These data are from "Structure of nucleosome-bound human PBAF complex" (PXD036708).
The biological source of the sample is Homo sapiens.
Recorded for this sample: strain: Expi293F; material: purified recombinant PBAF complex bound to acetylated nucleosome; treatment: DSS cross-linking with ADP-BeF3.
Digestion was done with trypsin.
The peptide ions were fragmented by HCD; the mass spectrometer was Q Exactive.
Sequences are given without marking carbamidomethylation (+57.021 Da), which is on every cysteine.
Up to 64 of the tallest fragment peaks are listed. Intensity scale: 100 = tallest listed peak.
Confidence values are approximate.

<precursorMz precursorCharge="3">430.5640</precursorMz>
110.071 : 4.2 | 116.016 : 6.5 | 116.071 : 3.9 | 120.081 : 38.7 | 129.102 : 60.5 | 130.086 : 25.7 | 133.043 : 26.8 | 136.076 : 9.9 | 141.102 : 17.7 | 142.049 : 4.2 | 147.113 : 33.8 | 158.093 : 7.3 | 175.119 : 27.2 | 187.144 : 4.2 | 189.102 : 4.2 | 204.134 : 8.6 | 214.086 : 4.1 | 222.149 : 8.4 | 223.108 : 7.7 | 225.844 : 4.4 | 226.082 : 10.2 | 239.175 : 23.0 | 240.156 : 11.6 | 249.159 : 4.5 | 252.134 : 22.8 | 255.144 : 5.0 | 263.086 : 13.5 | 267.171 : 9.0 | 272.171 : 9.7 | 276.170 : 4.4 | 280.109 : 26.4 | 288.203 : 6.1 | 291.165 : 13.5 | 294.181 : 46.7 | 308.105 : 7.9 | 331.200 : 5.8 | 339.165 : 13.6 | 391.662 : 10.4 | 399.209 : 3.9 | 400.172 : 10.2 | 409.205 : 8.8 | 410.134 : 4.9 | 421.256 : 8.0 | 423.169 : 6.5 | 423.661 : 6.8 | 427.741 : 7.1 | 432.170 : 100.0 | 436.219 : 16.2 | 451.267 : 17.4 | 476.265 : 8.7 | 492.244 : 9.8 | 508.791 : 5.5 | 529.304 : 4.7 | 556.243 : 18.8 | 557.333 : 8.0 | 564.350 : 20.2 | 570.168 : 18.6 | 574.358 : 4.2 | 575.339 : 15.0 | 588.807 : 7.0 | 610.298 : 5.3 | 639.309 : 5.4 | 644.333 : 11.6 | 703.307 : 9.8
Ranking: {"QD(-18.01)LPPLDEKPR": "40%"}
Interpreted peaks: 158.093 is y1-NH3, 175.119 is y1, 226.082 is b2, 255.144 is y2-NH3, 272.171 is y2, 339.165 is b3, 427.741 is y7 2+, 436.219 is b4, 476.265 is y8 2+, 529.304 is y4, 644.333 is y5